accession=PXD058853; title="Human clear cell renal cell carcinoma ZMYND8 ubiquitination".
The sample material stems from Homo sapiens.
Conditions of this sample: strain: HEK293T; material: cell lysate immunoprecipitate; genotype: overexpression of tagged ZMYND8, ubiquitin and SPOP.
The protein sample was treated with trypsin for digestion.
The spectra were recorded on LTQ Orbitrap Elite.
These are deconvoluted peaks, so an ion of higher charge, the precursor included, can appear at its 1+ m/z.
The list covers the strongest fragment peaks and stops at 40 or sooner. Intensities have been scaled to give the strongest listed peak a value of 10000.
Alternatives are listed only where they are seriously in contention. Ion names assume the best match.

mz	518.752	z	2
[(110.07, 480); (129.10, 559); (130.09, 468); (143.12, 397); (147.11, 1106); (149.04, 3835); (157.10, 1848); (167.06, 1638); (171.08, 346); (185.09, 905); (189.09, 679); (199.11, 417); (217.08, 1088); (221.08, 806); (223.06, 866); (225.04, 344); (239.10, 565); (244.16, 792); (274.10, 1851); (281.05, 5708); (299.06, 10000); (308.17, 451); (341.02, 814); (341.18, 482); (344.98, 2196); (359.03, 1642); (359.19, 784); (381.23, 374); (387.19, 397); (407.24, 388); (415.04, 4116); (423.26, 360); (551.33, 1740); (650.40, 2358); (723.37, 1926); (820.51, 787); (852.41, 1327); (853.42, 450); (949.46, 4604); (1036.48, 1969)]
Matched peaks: y1 at 147.11, y3 at 423.26, y6 at 723.37, y7 at 852.41, y8 at 949.46, b2 at 185.09, y1-H2O at 129.10, y1-NH3 at 130.09, a2 at 157.10
Assignment: SPEGQDYLK (very strong)
Explained intensity: 21%; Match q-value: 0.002; Neutral mass: 1035.489 Da; Peptide ends: one end was not made by the enzyme; Order not shown by the fragments: G4-D6, Y7-L8